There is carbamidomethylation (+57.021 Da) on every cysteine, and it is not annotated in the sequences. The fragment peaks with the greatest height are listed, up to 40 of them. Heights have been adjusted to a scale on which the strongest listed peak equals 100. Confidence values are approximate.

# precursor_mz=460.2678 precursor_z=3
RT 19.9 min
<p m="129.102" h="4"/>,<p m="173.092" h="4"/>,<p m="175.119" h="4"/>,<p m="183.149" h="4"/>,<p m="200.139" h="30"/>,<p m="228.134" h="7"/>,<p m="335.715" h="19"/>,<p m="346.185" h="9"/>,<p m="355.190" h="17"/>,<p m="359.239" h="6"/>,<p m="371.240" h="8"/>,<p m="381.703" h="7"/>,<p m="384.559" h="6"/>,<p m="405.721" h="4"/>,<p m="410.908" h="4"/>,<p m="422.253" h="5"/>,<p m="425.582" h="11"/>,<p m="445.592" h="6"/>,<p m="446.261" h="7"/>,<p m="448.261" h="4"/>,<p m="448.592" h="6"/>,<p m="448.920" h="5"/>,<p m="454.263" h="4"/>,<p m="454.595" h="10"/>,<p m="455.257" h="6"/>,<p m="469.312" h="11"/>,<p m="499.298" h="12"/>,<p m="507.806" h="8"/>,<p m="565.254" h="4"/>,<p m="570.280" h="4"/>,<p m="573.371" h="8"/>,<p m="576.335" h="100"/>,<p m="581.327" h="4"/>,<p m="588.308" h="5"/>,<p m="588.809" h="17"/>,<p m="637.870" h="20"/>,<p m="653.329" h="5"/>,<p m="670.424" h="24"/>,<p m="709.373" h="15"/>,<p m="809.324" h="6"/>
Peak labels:
175.119,y1+ +R
359.239,y3+ +IA
573.371,y5+ +IT
670.424,y6+ +P
335.715,y6++
507.806,y9++ +RST
576.335,y10++ +H
384.559,y10+++
422.253,y11+++ +I
228.134,b2+ +NI
709.373,b6+
355.190,b6++
346.185,b6-H2O++
200.139,a2+
454.263,prec-H2O+++
454.595,prec-NH3+++
Candidates, best first: {"NIHRSTPITIAR": "99%"}
Modifications: none | Calculated mass: 1377.7841 Da | Precursor mass error: -1.8 ppm | Explained intensity: 62% | Bond coverage: 7 of 11 | Precursor neutral mass: 1377.782 Da

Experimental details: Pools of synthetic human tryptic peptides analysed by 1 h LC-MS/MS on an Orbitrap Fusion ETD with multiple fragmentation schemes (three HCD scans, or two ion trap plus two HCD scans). Sample conditions: run type: standard. The fragmentation method was HCD. Sample: chemically synthesised peptides.